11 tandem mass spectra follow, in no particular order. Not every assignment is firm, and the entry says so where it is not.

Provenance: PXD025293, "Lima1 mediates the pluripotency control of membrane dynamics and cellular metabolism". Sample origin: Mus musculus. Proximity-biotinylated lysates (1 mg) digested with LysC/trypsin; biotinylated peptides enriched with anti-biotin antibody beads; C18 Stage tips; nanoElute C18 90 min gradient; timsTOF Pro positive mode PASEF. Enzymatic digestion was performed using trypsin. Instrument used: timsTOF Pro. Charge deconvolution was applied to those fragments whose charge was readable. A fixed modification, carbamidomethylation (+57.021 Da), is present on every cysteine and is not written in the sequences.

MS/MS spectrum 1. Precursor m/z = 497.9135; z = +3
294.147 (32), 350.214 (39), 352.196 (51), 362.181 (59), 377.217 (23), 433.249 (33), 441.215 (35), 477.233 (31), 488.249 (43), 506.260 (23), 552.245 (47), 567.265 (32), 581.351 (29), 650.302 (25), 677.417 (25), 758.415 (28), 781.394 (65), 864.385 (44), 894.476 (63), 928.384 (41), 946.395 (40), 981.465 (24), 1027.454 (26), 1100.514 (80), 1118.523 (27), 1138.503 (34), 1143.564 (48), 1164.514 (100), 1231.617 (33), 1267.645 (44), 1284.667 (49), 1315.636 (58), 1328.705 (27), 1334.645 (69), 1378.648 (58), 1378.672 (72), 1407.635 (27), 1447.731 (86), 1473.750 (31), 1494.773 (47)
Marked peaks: 1164.51 (y10) | 1100.51 (y10-CH4SO) | 1378.65 (y12) | 552.25 (y4) | 864.39 (y8-CH4SO) | 488.25 (y4-CH4SO) | 928.38 (y8) | 441.22 (y3) | 294.15 (y2) | 1027.45 (y9) | 377.22 (y3-CH4SO)
Putative peptide: LTLHVGDGFE(-18.01)FM(+15.99)K (prob. 60%) or LTLHVGD(-18.01)GFEFM(+15.99)K (prob. 15%) or LT(-18.01)LHVGDGFEFM(+15.99)K (prob. 10%) or another sequence or form (prob. 15%)

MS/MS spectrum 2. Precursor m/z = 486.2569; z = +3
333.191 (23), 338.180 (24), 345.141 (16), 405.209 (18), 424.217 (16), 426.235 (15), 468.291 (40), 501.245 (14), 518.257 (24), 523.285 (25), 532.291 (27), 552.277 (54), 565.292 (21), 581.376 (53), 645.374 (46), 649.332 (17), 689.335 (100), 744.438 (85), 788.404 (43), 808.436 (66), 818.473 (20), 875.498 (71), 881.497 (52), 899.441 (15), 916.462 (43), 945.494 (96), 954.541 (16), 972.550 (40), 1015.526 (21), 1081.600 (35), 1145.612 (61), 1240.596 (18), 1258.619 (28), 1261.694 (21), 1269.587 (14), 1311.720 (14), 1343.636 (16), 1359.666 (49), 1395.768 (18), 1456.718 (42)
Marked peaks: 945.49 (y7) | 744.44 (y6-CH4SO) | 808.44 (y6) | 1145.61 (y9) | 581.38 (y5-CH4SO) | 881.50 (y7-CH4SO) | 645.37 (y5) | 468.29 (y4-CH4SO) | 532.29 (y4) | 338.18 (internal-SIH) | 649.33 (b6) | 501.25 (internal-SIHY)
Putative peptide: DT(-18.01)LSIHYLM(+15.99)LPR (prob. 25%) or D(-18.01)TLSIHYLM(+15.99)LPR (prob. 10%) or another sequence or form (prob. 65%)

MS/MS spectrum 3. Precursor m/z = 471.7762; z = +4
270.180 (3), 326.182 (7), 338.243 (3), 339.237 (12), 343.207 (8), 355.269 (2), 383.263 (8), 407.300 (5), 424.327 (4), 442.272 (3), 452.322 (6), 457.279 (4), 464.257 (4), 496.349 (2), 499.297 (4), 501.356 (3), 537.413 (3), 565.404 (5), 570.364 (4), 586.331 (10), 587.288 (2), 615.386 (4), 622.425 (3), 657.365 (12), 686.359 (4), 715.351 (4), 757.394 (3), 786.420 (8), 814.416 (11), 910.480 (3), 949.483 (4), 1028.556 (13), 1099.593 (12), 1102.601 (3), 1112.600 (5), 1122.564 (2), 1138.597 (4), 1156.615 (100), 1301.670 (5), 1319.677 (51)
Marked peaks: 1156.62 (y12) | 1319.68 (y13) | 1028.56 (y10) | 339.24 (b3) | 1099.59 (y11) | 586.33 (y6) | 452.32 (b4) | 1301.67 (y13-H2O) | 565.40 (b5) | 424.33 (a4) | 1138.60 (y12-H2O) | 355.27 (internal-KLL)
Putative peptide: PKLLIYGASILEAGVPSR (prob. 70%) or another sequence or form (prob. 30%)

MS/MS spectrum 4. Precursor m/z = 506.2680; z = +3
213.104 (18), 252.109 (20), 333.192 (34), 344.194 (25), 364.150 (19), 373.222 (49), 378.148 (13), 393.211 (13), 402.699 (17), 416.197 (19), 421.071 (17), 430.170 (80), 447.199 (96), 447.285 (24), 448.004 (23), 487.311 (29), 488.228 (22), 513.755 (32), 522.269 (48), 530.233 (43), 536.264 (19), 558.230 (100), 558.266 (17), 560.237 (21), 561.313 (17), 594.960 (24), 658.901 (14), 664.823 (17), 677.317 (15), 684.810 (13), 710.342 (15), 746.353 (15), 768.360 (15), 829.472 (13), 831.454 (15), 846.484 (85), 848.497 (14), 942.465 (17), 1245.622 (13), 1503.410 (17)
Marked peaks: 558.23 (b4) | 846.48 (y7) | 430.17 (b3) | 530.23 (a4) | 333.19 (y2) | 344.19 (internal-FT(-18.01)L) | 536.26 (b9 2+)
Putative peptide: HEYQLGFT(-18.01)LIWK (prob. 35%) or another sequence or form (prob. 65%)

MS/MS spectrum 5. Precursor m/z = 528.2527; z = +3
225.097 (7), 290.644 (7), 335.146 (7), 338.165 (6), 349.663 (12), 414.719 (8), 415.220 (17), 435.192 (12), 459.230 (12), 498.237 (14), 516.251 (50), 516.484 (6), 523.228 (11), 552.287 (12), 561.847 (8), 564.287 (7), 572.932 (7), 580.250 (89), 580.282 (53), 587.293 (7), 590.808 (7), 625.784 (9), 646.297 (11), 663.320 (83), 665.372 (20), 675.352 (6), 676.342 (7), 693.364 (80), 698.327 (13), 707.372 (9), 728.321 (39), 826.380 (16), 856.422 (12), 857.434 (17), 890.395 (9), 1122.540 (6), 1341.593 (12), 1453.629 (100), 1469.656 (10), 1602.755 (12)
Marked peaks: 580.25 (y5) | 663.32 (y6-CH4SO) | 693.36 (b6) | 580.28 (b5) | 516.25 (y5-CH4SO) | 665.37 (a6) | 826.38 (y7-CH4SO) | 1341.59 (y11) | 459.23 (y4-CH4SO) | 552.29 (a5) | 856.42 (b7) | 523.23 (y4) | 1469.66 (y12) | 676.34 (b6-NH3) | 290.64 (b5 2+) | 675.35 (b6-H2O)
Putative peptide: LQSHNLYFGSNM(+15.99)R (prob. 99%)
Modified residues: oxidation on M12; Chemical formula: C68H103N21O21S; Explained intensity: 58%

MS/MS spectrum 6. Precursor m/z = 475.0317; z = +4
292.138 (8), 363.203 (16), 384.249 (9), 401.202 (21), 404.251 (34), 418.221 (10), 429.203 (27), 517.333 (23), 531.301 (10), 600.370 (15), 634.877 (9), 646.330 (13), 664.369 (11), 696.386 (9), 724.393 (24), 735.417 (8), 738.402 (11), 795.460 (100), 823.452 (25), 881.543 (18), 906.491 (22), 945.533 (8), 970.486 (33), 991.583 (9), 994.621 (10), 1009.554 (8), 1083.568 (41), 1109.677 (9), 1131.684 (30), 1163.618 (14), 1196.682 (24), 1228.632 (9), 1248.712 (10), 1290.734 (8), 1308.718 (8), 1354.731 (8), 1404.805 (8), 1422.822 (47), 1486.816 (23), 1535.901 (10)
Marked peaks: 1422.82 (y14-CH4SO) | 404.25 (y4) | 1131.68 (y11-CH4SO) | 1486.82 (y14) | 517.33 (y5) | 881.54 (y9-CH4SO) | 600.37 (y6-CH4SO) | 664.37 (y6) | 994.62 (y10-CH4SO) | 1535.90 (y15-CH4SO) | 945.53 (y9)
Putative peptide: ALLLPGHHLVT(-18.01)VM(+15.99)LSGIK (prob. 35%) or another sequence or form (prob. 65%)

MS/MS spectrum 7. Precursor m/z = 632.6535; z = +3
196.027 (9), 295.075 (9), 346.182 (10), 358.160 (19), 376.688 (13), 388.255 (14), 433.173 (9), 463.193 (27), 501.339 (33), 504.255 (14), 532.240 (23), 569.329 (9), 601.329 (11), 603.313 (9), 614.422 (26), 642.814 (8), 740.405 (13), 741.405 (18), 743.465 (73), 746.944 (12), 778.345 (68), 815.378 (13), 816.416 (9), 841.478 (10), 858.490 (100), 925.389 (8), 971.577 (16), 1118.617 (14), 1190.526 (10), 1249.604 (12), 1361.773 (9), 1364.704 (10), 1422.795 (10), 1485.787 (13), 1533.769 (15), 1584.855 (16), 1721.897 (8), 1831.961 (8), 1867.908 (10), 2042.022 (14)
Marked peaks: 858.49 (y7) | 743.47 (y6) | 501.34 (y4) | 614.42 (y5) | 532.24 (b5) | 358.16 (internal-LDE) | 971.58 (y8) | 1533.77 (y13-NH3) | 388.26 (y3) | 346.18 (b3) | 1364.70 (y11) | 295.08 (internal-MM(+31.99)) | 816.42 (y14-H2O 2+) | 925.39 (b8)
Putative peptide: M(+15.99)VVDAVMM(+31.99)LDELLQLK (prob. 35%) or M(+15.99)VVDAVM(+31.99)MLDELLQLK (prob. 35%) or MVVDAVM(+31.99)M(+15.99)LDELLQLK (prob. 15%)

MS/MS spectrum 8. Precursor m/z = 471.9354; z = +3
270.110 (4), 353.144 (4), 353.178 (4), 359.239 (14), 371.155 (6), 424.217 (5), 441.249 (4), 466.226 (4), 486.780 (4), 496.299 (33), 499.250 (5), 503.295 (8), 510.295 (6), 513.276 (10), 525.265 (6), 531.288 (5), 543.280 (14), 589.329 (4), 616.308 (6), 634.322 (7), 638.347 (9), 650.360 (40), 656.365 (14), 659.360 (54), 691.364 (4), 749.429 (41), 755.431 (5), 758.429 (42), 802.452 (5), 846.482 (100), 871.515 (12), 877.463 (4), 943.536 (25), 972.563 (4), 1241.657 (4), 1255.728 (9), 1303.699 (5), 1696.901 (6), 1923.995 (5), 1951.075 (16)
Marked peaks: 659.36 (y5) | 758.43 (y6) | 496.30 (y4) | 359.24 (y3) | 656.37 (b7) | 543.28 (b6) | 871.52 (y7) | 638.35 (b7-H2O) | 525.27 (b6-H2O) | 755.43 (b8) | 424.22 (b5-H2O) | 972.56 (y8) | 486.78 (y8 2+) | 353.18 (b4-H2O)
Putative peptide: TVT(-18.01)SATIVYHLAR (prob. 35%) or T(-18.01)VTSATIVYHLAR (prob. 35%) or TVTS(-18.01)ATIVYHLAR (prob. 20%)

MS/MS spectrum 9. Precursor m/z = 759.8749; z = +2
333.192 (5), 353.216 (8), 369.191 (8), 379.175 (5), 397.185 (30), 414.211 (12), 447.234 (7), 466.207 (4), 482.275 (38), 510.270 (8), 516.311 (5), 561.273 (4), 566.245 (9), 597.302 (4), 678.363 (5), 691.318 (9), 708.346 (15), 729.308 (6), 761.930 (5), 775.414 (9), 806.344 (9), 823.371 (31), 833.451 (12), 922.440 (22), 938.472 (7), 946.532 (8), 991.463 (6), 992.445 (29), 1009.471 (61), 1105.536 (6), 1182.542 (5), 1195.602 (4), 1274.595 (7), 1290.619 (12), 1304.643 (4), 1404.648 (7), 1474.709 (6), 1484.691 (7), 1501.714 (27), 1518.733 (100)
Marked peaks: 1518.73 (precursor) | 1009.47 (y8) | 482.28 (a4) | 823.37 (y6) | 397.19 (b3) | 992.45 (y8-NH3) | 922.44 (y7) | 708.35 (y5) | 1290.62 (y10-H2O) | 806.34 (y6-NH3) | 691.32 (y5-NH3) | 369.19 (a3) | 510.27 (b4) | 447.23 (y3) | 991.46 (y8-H2O) | 1105.54 (y9-NH3) | 678.36 (b6-H2O) | 333.19 (y2) | 379.18 (b3-H2O) | 561.27 (y4) | 597.30 (b5)
Putative peptide: LN(-17.03)WLSVDFNNWK (prob. 65%) or another sequence or form (prob. 35%)

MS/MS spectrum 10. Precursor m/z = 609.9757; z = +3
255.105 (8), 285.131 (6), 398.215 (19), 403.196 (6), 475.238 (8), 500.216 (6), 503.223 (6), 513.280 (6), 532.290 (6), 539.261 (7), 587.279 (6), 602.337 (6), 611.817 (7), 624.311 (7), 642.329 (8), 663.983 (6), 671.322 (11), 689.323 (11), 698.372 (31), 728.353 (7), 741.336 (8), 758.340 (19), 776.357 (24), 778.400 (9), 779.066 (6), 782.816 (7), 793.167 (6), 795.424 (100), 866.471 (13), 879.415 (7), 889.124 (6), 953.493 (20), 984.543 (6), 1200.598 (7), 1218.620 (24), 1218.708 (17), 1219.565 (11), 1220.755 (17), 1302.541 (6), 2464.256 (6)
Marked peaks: 795.42 (y6) | 698.37 (y5) | 776.36 (b8) | 953.49 (y8) | 758.34 (b8-H2O) | 398.22 (y6 2+) | 689.32 (b7) | 778.40 (y14 2+) | 255.11 (b3-H2O) | 503.22 (b5)
Putative peptide: ANSFT(-18.01)VSSVSAPSWLHR (prob. 35%) or ANSFTVS(-18.01)SVSAPSWLHR (prob. 30%) or ANSFTVSS(-18.01)VSAPSWLHR (prob. 15%) or ANS(-18.01)FTVSSVSAPSWLHR (prob. 5%) or another sequence or form (prob. 15%)

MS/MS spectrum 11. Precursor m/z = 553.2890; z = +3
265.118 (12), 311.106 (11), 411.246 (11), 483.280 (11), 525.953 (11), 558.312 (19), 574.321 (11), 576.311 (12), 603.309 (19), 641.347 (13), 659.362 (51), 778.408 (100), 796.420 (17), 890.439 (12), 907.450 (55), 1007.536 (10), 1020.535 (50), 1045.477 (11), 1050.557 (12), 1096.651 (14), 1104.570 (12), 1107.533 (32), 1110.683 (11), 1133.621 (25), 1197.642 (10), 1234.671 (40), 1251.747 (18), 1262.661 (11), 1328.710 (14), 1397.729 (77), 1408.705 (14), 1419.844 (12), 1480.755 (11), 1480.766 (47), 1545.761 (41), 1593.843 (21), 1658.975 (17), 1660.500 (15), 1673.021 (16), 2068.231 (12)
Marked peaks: -
Putative peptide: no confident match